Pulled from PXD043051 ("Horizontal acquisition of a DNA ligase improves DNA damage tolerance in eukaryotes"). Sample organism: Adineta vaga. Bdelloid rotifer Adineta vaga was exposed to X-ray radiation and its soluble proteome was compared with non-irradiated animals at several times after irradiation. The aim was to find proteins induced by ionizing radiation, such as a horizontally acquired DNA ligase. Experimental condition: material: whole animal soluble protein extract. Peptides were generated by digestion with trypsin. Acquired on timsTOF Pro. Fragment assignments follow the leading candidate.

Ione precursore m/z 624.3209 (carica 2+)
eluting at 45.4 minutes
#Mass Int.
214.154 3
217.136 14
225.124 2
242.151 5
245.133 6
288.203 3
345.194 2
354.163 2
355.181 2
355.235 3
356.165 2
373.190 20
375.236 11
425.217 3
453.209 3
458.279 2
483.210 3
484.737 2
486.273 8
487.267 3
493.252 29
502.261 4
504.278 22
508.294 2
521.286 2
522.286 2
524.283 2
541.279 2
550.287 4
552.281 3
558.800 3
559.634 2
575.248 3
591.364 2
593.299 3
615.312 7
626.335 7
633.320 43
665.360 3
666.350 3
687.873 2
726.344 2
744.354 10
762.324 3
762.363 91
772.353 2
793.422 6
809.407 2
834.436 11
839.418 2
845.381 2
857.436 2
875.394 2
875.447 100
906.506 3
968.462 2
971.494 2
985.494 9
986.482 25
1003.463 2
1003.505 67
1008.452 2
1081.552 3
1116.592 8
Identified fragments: 288.203 [y2 +IR]; 375.236 [y3 +S]; 504.278 [y4 +E]; 633.320 [y5 +E]; 762.363 [y6 +E]; 875.447 [y7 +L]; 1003.505 [y8 +Q]; 502.261 [y8²⁺]; 1116.592 [y9 +L]; 558.800 [y9²⁺]; 245.133 [b2 +ML]; 373.190 [b3 +Q]; 486.273 [b4 +L]; 615.312 [b5 +E]; 744.354 [b6 +E]; 857.436 [y7-H2O]; 985.494 [y8-H2O]; 986.482 [y8-NH3]; 493.252 [y8-H2O²⁺]; 550.287 [y9-NH3²⁺]; 355.181 [b3-H2O]; 356.165 [b3-NH3]; 726.344 [b6-H2O]; 217.136 [a2]; 345.194 [a3]; 458.279 [a4]; 214.154 [internal LQ-CO]; 242.151 [internal LQ]; 355.235 [internal LQL]
Call: MLQLEEESIR
Estimated confidence: very strong
Formula: C52H90N14O19S
Calculated mass: 1246.6227 Da
Share of listed intensity explained: 84%
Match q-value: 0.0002
Order not fixed by the main ion series: I9-R10